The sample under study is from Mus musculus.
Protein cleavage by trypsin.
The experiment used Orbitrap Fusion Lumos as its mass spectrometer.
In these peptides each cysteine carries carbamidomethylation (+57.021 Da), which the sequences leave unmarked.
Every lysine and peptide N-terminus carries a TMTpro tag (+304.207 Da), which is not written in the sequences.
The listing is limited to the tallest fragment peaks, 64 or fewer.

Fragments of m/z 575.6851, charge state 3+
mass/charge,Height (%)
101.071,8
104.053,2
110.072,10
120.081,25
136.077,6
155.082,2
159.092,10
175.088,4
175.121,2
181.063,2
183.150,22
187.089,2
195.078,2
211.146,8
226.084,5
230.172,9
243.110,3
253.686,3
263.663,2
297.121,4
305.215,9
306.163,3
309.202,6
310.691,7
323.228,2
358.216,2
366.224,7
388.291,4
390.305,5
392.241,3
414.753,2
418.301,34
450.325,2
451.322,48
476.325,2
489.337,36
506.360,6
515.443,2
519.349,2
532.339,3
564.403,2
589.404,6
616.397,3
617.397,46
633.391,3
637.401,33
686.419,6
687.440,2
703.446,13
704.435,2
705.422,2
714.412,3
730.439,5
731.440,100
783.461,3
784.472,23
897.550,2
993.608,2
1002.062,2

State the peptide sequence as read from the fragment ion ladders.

The precursor's neutral mass is 1724.033 Da, given m/z 575.6851 and charge 3+.

From a start of water plus a proton (19.018), the y ions read from the C-terminal end:
y1 451.322: +432.304 = K(+304.21)
y2 637.401: +186.079 = W
y3 784.472: +147.071 = F
y4 897.550: +113.078 = L/I
Remainder from the last y ion to MH+: 827.49 = an unassigned stretch

Starting from a proton (1.007), the b series reads from the N-terminus:
b1 418.301: +417.294 = L/I with the terminal +304.21
b2 489.337: +71.036 = A
b3 617.397: +128.060 = Q
b4 731.440: +114.043 = N

b 731.440 plus y 897.550 differs from the neutral mass plus two protons by 97.06 = P

The peptide matched here is LAQNPLFWK; its mass is calculated as 1724.027 Da. Telling L from I takes more than these masses.

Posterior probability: 99%
Assigned peaks:
immonium Q 101.071
immonium F 120.081
immonium W 159.092
PL-CO internal 183.150
PL internal 211.146
QN internal 243.110
intact tag 305.215
y2-NH3++ 310.691
PLF internal 358.216
a1 390.305
b1 418.301
y1 451.322
b2 489.337
a3 589.404
b3 617.397
y2 637.401
a4 703.446
b4-NH3 714.412
b4 731.440
y3 784.472
y4 897.550